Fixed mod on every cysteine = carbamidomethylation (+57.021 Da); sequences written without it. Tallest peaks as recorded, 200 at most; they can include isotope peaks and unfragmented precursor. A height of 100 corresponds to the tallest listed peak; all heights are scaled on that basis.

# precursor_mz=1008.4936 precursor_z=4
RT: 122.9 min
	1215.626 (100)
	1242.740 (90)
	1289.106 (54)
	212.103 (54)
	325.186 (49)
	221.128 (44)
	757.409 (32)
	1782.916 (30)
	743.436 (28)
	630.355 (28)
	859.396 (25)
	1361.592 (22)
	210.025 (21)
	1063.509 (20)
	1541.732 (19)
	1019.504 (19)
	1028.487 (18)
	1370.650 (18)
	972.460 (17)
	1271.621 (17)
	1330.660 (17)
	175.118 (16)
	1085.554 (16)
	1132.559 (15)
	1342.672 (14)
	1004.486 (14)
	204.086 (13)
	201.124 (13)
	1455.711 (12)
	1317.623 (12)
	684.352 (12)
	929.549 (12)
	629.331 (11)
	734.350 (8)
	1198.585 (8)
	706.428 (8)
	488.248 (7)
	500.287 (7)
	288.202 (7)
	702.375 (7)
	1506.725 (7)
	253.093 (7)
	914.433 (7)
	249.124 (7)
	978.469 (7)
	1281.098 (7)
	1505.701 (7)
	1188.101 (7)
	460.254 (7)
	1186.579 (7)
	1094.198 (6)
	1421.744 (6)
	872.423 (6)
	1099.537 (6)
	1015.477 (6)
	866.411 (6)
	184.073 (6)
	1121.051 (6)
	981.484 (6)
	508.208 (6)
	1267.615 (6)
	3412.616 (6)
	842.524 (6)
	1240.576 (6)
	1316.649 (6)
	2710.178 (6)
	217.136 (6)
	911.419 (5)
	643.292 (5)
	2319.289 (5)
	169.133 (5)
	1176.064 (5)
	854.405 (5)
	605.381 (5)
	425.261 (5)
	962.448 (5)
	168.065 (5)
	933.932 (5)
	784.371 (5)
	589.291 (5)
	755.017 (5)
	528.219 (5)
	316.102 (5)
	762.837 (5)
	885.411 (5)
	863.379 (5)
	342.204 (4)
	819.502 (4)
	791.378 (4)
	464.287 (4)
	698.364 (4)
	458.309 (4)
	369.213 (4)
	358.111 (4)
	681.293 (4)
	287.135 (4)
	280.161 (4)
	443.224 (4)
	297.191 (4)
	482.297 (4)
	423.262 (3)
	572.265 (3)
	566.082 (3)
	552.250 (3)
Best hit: TFPNLYTLATGLYPESHGIVGNSMHDPVFDANFHLR
Match confidence: 0.90
Not ruled out: -
PTMs: none | Chemical formula: C184H268N48O53S | Intensity explained: 32% | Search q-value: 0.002 | Source protein: Ectonucleotide pyrophosphatase/phosphodiesterase family member 2 isoform X1 (LOC100380685, A0A1S3M2P8) | Species: Salmo salar
Fragment ions: 175.118 y1, 288.202 y2, 425.261 y3, 757.409 y6, 872.423 y7, 1019.504 y8, 1215.626 y10, 1330.660 y11, 734.350 y12++, 978.469 y17++, 1063.509 y19++, 755.017 y20+++, 859.396 y23+++, 1505.701 y27++, 249.124 b2, 1506.725 b28++, 1198.585 y10-NH3, 791.378 y13-NH3++, 221.128 a2, 325.186 PNL internal, 488.248 PNLY internal, 702.375 PNLYTL internal

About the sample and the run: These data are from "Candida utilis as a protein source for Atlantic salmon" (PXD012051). Sample source (organism): Salmo salar. Recorded for this sample: material: blood plasma. Digestion was done with trypsin. Recorded on Q Exactive.